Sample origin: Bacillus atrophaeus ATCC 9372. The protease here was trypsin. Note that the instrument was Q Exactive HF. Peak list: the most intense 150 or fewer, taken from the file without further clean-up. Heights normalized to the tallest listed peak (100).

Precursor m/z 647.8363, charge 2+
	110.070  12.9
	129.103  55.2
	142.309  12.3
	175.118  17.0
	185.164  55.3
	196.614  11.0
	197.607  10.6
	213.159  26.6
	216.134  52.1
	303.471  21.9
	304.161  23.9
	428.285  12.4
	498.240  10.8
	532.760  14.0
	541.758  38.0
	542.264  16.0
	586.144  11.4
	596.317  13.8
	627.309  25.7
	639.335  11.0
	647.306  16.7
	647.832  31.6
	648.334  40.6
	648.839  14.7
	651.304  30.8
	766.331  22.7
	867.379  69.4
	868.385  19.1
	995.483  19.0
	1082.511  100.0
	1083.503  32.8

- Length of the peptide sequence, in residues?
  11 residues in total.

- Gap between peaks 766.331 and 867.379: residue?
  Observed 101.048, residue mass 101.048, matched to threonine (T).

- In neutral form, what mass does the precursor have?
  The m/z less the proton mass (1.00728), all multiplied by 2, is 1293.658 Da.

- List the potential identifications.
  VISKTDFAEER
Reliability: 99%
Not ruled out: none

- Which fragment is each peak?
  175.12,y1+
185.16,a2+
213.16,b2+
216.13,SK internal
304.16,y2+
428.29,b4+
498.24,y8++
532.76,y9-H2O++
541.76,y9++
542.26,y9++ isotope
647.83,p++
648.33,p++ isotope
648.84,p++ 2nd isotope
651.30,y5+
766.33,y6+
867.38,y7+
868.39,y7+ isotope
995.48,y8+
1082.51,y9+

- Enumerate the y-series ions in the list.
  y1, y2, y5, y6, y7, y8 and y9.

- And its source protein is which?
  Ribosome maturation factor RimM (rimM, A0ABM5LW75), residues 23 to 33.

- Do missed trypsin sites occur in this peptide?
  1 left uncut: after K4.

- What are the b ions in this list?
  b2 and b4.